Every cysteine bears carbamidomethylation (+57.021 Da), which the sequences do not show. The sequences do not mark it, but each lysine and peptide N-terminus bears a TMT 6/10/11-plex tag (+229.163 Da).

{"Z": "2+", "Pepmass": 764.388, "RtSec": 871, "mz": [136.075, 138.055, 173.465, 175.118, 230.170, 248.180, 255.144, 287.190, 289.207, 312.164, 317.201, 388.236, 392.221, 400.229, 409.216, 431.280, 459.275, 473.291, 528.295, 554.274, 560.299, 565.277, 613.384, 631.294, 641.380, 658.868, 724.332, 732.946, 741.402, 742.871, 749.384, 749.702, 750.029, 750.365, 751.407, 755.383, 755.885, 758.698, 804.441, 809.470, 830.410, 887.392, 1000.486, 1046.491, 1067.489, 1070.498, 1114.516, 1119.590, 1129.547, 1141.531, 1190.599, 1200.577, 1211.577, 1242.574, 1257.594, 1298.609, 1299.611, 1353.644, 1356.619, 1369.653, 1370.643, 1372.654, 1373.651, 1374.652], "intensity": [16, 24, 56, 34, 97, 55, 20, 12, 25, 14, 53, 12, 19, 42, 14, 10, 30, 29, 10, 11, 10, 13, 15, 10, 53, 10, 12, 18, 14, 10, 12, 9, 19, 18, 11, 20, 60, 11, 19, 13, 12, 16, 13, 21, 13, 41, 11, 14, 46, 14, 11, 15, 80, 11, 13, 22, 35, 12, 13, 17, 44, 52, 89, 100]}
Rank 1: SPNLYGNSQYR (firm)
Chemical formula: C64[13C]4H103N18[15N]O21
Calculated mass: 1526.7680 Da
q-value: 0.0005
Taxon: Chaetomium thermophilum
Observed mass: 1526.761 Da
Labelled peaks: 136.075: imm. Y, 175.118: y1, 230.170: tag ion, 289.207: a1, 317.201: b1, 528.295: b3, 613.384: a4, 641.380: b4, 724.332: y6, 755.383: precursor-H2O++, 755.885: precursor-NH3++, 804.441: b5, 887.392: y7, 1000.486: y8, 1114.516: y9, 1190.599: b9, 1211.577: y10, 1353.644: b10

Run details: This one is from Thermochaetoides thermophila. The sample: strain: CGMCC 3.17990; material: mycelium; medium: CCM medium; time: 3 days growth; temperature: 30, 50 and 55 °C mixed in one TMT set; fraction: 18. Proteins were digested with trypsin. Acquired on Q Exactive Plus with HCD.